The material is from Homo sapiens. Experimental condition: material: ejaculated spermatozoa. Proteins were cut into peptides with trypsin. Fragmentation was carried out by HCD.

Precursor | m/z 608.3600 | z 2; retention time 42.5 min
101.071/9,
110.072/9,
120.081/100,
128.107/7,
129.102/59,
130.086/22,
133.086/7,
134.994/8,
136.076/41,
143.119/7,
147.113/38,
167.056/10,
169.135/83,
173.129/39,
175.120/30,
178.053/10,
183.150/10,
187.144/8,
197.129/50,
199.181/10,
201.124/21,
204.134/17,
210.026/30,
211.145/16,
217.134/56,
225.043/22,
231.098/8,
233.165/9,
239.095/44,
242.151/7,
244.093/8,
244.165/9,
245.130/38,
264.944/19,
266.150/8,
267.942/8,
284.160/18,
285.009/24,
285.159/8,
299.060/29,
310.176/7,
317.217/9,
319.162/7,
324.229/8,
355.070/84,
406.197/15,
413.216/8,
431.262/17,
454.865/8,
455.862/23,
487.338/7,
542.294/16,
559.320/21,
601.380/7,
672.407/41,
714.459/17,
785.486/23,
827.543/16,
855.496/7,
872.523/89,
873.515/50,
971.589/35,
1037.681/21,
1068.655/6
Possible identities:
  FPVSILQNGIK (confident, 99%)
Chemical formula: C57H94N14O15; Precursor mass error: +2.6 ppm; Intensity explained: 41%; Cleavages seen: 9 of 10; Protein match: Dynein axonemal heavy chain 3 (DNAH3, Q8TD57); Position in protein: 3620-3630; Precursor neutral mass: 1214.705 Da
What each peak is: 101.07 immonium Q, 120.08 immonium F, 129.10 y1-H2O, 130.09 y1-NH3, 147.11 y1, 217.13 a2, 245.13 b2, 266.15 int(PVS-H2O), 284.16 int(PVS), 317.22 y3, 413.22 b4-H2O, 431.26 y4, 542.29 y5-NH3, 559.32 y5, 672.41 y6, 785.49 y7, 855.50 y8-NH3, 872.52 y8, 971.59 y9, 1068.66 y10